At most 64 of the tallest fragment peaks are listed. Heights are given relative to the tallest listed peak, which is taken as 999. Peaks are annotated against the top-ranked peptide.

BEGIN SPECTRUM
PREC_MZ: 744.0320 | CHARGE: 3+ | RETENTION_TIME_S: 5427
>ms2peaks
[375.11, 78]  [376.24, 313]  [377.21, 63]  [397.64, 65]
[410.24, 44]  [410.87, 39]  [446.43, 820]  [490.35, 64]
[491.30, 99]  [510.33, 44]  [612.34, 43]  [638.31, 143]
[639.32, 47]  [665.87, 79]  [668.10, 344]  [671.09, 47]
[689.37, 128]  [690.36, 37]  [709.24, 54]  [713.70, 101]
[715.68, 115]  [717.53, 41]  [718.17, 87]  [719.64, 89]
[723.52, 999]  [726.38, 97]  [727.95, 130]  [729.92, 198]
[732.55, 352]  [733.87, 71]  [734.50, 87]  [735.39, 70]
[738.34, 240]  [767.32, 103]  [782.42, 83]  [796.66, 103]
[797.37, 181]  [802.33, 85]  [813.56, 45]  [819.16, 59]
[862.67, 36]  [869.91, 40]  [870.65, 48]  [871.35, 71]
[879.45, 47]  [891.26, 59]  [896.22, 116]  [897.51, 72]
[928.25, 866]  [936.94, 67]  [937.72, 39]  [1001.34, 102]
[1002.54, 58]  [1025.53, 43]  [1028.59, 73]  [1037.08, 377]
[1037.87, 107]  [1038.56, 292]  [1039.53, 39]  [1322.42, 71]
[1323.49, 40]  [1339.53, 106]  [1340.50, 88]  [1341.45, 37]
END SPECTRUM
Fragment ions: 376.24 [y_1 +K(+229.16)] | 491.30 [y_2 +D] | 638.31 [y_3 +F] | 767.32 [y_4 +E] | 1025.53 [y_6 +EE] | 1339.53 [y_8 +QW] | 727.95 [y_9++ +D] | 891.26 [b_6] | 446.43 [b_6++] | 510.33 [b_7++ +Q] | 668.10 [b_9++ +WE] | 732.55 [b_10++ +E] | 796.66 [b_11++ +E] | 928.25 [b_13++ +FD] | 879.45 [y_5-NH3] | 723.52 [b_10-H2O++] | 738.34 [parent-H2O+++] | 377.21 [y_1 13C] | 639.32 [y_3 13C] | 1340.50 [y_8 13C]
Match: (+229.16)-GGFREDQWEEEFDK(+229.16)
Est. probability: 0.99
PTMs: a TMT 6/10/11-plex tag on the N-terminus and a TMT 6/10/11-plex tag on K14
Chemical formula: C94[13C]8H146N22[15N]2O32
Share of listed intensity explained: 57%
Bonds covered: 9 of 13
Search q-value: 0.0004
Source protein: Tetratricopeptide repeat protein 4 (Ttc4, Q8R3H9)
Protein positions: 28-41
Taxon: Mus musculus

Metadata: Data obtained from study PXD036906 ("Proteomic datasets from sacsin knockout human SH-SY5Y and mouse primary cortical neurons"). The sample derives from Mus musculus. The digestion used trypsin. Fragmentation was done with CID. Low-resolution MS/MS; allow 0.5 m/z on fragment masses.